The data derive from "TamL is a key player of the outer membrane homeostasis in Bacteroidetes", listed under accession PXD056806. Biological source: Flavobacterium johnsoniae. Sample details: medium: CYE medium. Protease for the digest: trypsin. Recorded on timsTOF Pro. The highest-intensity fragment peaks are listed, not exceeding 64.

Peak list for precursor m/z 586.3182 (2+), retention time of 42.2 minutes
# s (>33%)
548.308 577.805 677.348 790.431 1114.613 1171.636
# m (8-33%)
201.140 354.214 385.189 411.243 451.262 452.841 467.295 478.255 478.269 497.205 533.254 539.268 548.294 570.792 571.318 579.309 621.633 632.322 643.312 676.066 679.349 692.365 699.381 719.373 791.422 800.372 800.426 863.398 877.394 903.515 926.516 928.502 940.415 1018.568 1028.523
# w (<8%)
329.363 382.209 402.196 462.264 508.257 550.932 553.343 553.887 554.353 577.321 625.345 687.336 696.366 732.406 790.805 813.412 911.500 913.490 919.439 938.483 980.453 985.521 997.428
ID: GPNLIESNLSK - 99%
Calculated mass: 1170.6245 Da
Precursor error: -2.2 ppm
Backbone bonds with an ion: 6 of 10
From protein: Proline iminopeptidase (SAMN05444388_109127, A0A1M5S570)
Taxon: Flavobacterium johnsoniae
Order not shown by the fragments: P2-N3, S7-L9, S10-K11
Peak annotations:
548.308	y_5
677.348	y_6
790.431	y_7
903.515	y_8
1114.613	y_10
382.209	b_4
938.483	b_9
478.269	b_5-17
354.214	a_4
577.321	precursor-18^2
577.805	precursor-17^2
1171.636	precursor
402.196	internal SNLS